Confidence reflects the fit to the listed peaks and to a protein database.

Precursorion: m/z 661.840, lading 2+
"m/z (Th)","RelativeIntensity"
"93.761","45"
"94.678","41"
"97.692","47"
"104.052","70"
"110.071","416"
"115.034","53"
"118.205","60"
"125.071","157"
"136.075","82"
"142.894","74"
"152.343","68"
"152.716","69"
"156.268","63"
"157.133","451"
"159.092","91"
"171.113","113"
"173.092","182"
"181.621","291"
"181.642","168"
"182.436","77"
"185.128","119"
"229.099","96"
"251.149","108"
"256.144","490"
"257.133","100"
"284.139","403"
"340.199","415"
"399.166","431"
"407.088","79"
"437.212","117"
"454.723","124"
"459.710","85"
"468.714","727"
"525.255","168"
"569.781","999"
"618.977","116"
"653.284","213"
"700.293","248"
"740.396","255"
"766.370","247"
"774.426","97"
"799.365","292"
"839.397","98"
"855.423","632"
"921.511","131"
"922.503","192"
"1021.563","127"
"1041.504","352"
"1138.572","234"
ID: ALPWDTAEVHLA
Estimated confidence: probable, 90%
Modifications: none | Molecular formula: C61H91N15O18 | Monoisotopic mass: 1321.6667 Da | Explained intensity: 44% | Stretches of unproven order: A1-L2, T6-V9, H10-A12
Fragment ions: y10++ 569.781, y8 855.423, a2 157.133, int(PWD) 399.166, imm. H 110.071, y3 340.199, y9 1041.504, y7 740.396, int(PWDTAE) 700.293, b2 185.128, int(AEVH) 437.212, imm. W 159.092

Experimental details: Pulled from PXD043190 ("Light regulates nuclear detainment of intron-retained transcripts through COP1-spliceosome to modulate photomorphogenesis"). This one is from Arabidopsis thaliana. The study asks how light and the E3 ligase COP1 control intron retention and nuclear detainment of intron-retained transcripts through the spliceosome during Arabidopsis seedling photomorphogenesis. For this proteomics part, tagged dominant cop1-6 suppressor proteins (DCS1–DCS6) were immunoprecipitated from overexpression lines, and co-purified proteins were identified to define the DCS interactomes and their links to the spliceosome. Sample conditions: genotype: DCS1 overexpression (YFP tag); treatment: immunoprecipitation bait DCS1 (YFP tag). The proteins underwent trypsin digestion. Instrument: Orbitrap Fusion (fragmentation by HCD).